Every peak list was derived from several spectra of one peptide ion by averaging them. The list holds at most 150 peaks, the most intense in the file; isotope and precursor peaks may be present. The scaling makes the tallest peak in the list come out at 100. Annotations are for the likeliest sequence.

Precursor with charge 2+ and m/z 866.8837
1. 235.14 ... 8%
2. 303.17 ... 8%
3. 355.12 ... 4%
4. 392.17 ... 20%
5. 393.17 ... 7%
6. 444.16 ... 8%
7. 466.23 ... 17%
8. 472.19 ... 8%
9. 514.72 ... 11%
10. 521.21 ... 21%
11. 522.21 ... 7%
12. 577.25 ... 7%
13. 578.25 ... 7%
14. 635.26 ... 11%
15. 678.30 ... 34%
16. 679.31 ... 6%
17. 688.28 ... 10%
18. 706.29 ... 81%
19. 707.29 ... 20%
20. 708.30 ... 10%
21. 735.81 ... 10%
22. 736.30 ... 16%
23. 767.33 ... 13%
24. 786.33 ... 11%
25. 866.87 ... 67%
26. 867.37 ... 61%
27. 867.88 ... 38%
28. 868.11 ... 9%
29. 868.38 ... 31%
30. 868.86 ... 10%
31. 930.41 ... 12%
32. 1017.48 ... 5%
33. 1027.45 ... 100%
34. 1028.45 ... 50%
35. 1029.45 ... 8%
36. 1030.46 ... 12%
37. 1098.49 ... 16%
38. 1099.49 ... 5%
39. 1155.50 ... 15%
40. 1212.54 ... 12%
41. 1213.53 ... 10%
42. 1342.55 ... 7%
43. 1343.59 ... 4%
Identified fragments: 303.17 (y2 +QR), 466.23 (y3 +Y), 767.33 (y5 +DW), 930.41 (y6 +Y), 1027.45 (y7 +P), 1098.49 (y8 +A), 1155.50 (y9 +G), 1212.54 (y10 +G), 735.81 (y12^2+ +EE), 392.17 (b3 +YVE), 521.21 (b4 +E), 578.25 (b5 +G), 635.26 (b6 +G), 706.29 (b7 +A), 688.28 (b7-18), 235.14 (a2), 678.30 (a7), 866.87 (precursor^2+), 393.17 (b3 isotope), 522.21 (b4 isotope), 679.31 (a7 isotope), 707.29 (b7 isotope), 708.30 (b7 2nd isotope), 736.30 (y12^2+ isotope), 867.37 (precursor^2+ isotope), 867.88 (precursor^2+ 2nd isotope), 868.38 (precursor^2+ 3rd isotope), 1028.45 (y7 isotope), 1029.45 (y7 2nd isotope), 1099.49 (y8 isotope), 1213.53 (y10 isotope)
Rank 1: YVEEGGAPYDWYQR (confidence 99%)

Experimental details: The biological material was derived from Zea mays. Fragmentation type: CID.